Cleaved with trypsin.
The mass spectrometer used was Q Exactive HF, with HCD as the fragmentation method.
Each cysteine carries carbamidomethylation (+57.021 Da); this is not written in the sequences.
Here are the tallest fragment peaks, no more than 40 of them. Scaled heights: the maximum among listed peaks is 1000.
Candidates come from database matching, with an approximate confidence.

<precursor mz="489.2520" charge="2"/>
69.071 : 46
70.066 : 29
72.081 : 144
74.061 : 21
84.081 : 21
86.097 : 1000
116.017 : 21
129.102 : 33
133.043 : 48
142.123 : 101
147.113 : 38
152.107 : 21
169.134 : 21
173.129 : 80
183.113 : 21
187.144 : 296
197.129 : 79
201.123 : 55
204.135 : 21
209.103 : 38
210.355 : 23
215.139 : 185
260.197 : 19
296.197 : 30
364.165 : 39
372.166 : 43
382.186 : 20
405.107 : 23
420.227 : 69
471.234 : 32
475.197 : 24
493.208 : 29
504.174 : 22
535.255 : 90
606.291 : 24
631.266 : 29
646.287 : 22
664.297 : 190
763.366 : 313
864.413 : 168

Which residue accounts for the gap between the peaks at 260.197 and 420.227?
Observed difference: 160.030. Matching residue: cysteine (C) with carbamidomethylation. Residue mass: 160.031.

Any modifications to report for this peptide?
No, nothing to report.

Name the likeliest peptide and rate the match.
{"ITVEDCLK": "confident"}

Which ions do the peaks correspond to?
imm(L/I) = 86.10 | y6+ = 763.37 | a2+ = 187.14 | y5+ = 664.30 | b2+ = 215.14 | y7+ = 864.41 | imm(V) = 72.08 | y4+ = 535.26 | TV-CO internal = 173.13 | b2-H2O+ = 197.13 | y3+ = 420.23 | TV internal = 201.12 | imm(C(cam)) = 133.04 | y1+ = 147.11 | y1-H2O+ = 129.10 | b3-H2O+ = 296.20 | EDC internal = 405.11 | y5-H2O+ = 646.29 | VEDC internal = 504.17 | imm(T) = 74.06 | TV-H2O internal = 183.11 | imm(K-NH3) = 84.08 | y6++ = 382.19 | y2+ = 260.20
Likely interfering peptide: AHYVCLNIECGK [z=3] - y2+ = 204.14 | b2+ = 209.10 | y3+ = 364.17 | b3+ = 372.17 | b4+ = 471.23 | y4+ = 493.21 | y5+ = 606.29 | b5+ = 631.27